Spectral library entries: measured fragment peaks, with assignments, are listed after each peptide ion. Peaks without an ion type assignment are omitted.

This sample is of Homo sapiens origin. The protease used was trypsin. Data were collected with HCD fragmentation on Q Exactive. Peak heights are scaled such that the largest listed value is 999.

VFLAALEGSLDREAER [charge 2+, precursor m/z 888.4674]
175.119 999 [y1];
219.149 107 [a2];
247.144 276 [b2];
360.227 194 [b3];
375.198 392 [y3];
403.234 77 [internal FLAA];
431.267 117 [b4];
474.308 76 [a5];
486.228 59 [y4-H2O];
502.302 213 [b5];
504.235 131 [y4];
516.756 637 [y9++];
615.386 159 [b6];
643.317 72 [y5-NH3];
660.341 962 [y5];
673.341 54 [y12++];
708.851 83 [y13++];
744.433 158 [b7];
756.387 68 [y14-H2O++];
765.392 89 [y14++];
879.464 457 [parent-H2O++];
958.460 64 [y8-NH3];
1015.488 227 [y9-NH3];
1032.508 246 [y9];
1144.526 157 [y10-NH3];
1161.561 56 [y10];
1257.610 117 [y11-NH3];
1328.647 85 [y12-NH3];
1399.677 61 [y13-NH3];
1401.747 164 [b13];
1601.817 356 [b15]
Confidence in the match: confident, 99%

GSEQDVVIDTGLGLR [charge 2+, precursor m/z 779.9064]
127.050 74 [b2-H2O];
175.119 166 [y1];
240.097 94 [internal EQ-H2O];
244.092 259 [internal QD];
256.092 175 [b3-H2O];
258.108 105 [internal EQ];
274.100 71 [b3];
314.172 80 [internal DVV];
343.161 120 [internal QDV];
345.222 116 [y3];
384.151 81 [b4-H2O];
402.161 82 [b4];
499.177 106 [b5-H2O];
515.330 133 [y5];
517.188 158 [b5];
598.245 152 [b6-H2O];
616.257 241 [b6];
616.376 296 [y6];
634.358 66 [y12-H2O++];
715.325 129 [b7];
731.404 487 [y7];
771.393 82 [parent-NH3++];
844.487 840 [y8];
943.559 999 [y9];
1042.625 271 [y10];
1157.652 260 [y11]
Confidence in the match: confident, 99%